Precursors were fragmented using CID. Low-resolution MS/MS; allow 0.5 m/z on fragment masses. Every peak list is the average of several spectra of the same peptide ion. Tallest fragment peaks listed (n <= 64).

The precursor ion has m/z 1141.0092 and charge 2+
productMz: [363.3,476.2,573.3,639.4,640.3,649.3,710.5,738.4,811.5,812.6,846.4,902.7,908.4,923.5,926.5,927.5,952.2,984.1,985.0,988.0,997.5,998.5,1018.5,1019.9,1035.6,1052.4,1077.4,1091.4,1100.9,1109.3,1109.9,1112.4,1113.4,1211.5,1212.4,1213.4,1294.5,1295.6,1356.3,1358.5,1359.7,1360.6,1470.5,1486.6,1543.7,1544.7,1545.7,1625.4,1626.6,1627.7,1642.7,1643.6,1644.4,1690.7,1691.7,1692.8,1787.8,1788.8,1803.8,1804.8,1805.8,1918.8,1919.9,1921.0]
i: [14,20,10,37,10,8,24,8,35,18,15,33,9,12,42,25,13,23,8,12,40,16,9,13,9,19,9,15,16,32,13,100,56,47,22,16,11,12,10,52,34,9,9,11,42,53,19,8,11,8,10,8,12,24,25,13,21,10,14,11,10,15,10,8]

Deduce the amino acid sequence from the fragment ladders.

The 2+ precursor at m/z 1141.0092 corresponds to a neutral mass of 2280.004 Da.

y series, read from the C-terminus, starting from water plus a proton (19.018):
y? 363.3: +344.3 = a gap, not read here
y? 476.2: +112.9 = L/I
y? 639.4: +163.2 = Y
y? 710.5: +71.1 = A
y? 811.5: +101.0 = T
y? 926.5: +115.0 = D
y? 997.5: +71.0 = A
y? 1112.4: +114.9 = D
y? 1211.5: +99.1 = V
y? 1358.5: +147.0 = maybe F, or M(+15.99)
y? 1486.6: +128.1 = K/Q
y? 1543.7: +57.1 = G
y? 1690.7: +147.0 = maybe F, or M(+15.99)
y? 1803.8: +113.1 = L/I
MH+ minus the last y ion: 477.2 = a gap, not read here

We read the b series from the N-terminus, starting from a proton (1.007):
b? 738.4: +737.4 = a gap, not read here
b? 923.5: +185.1 = a gap (could be A + N, or G + K/Q, in either order)
b? 1470.5: +547.0 = a gap, not read here
b? 1642.7: +172.2 = a gap (could be A + T, or D + G, in either order)
b? 1918.8: +276.1 = a gap (could be E + F, or E + M(+15.99), or L/I + Y, in either order)
From the end of the b ladder to the whole peptide (MH+, less water): 344.2 = a gap, not read here

That gives {477.2}L{147.0}G(K/Q){147.0}VDADTAYL{344.3}; these steps do not settle the rest. Leu and Ile weigh the same, so both are written L.

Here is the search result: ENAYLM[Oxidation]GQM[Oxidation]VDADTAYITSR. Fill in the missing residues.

477.2 = ENAY (calculated 477.186)
147.0 = M[Oxidation] (calculated 147.035)
147.0 = M[Oxidation] (calculated 147.035)
344.3 = TSR (calculated 344.181)
The whole peptide comes to 2280.004 Da, against 2280.004 measured.

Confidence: 0.99
Matched peaks:
363.3  y3
476.2  y4
573.3  b5-H2O
639.4  y5
640.3  y5 13C
710.5  y6
738.4  b6
811.5  y7
812.6  y7 13C
902.7  y16 2+
908.4  y8-H2O
923.5  b8
926.5  y8
927.5  y8 13C
984.1  y17 2+
997.5  y9
998.5  y9 13C
1052.4  b9-H2O
1112.4  y10
1113.4  y10 13C
1211.5  y11
1212.4  y11 13C
1358.5  y12
1359.7  y12 13C
1470.5  b13
1486.6  y13
1543.7  y14
1642.7  b15
1643.6  b15 13C
1690.7  y15
1691.7  y15 13C
1787.8  b16-H2O
1788.8  b16-H2O 13C
1803.8  y16
1804.8  y16 13C
1918.8  b17
1919.9  b17 13C